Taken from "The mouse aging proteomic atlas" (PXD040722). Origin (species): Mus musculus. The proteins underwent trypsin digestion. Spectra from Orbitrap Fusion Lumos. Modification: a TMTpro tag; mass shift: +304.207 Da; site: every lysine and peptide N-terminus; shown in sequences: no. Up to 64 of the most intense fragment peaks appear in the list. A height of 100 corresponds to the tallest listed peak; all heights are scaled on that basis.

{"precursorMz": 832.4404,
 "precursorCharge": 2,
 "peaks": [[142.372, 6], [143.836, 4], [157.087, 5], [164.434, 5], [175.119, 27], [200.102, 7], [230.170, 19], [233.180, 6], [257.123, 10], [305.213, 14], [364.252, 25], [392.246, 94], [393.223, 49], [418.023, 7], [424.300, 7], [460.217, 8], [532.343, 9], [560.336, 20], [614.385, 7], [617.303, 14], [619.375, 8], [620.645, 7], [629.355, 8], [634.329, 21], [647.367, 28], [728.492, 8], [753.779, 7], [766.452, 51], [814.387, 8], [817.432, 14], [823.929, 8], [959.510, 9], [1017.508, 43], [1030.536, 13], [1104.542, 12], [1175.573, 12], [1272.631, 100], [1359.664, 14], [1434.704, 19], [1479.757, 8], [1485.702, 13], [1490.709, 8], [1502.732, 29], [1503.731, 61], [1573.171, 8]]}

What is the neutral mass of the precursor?
1662.866 Da. Working: subtract the proton mass 1.00728 from the m/z, then multiply by 2.

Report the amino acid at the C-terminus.
R, arginine.

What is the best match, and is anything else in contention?
SPASPSQAPYAQR (prob. 99%)

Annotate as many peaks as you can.
y12 at 1272.631; b1 at 392.246; y9 at 1017.508; b4 at 647.367; y1 at 175.119; a1 at 364.252; y5 at 634.329; b3 at 560.336; y5-NH3 at 617.303; cleaved tag at 305.213; y10 at 1104.542; y11 at 1175.573; b7 at 959.510; a3 at 532.343; QAPY internal at 460.217; a4 at 619.375; b4-H2O at 629.355; p-NH3++ at 823.929; QA internal at 200.102

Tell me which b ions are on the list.
b1, b3, b4 and b7.

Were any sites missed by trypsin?
None present.

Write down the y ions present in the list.
y1, y5, y9, y10, y11 and y12.

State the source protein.
Cytoplasmic polyadenylation element-binding protein 3 (Cpeb3, Q7TN99), residues 194 to 206.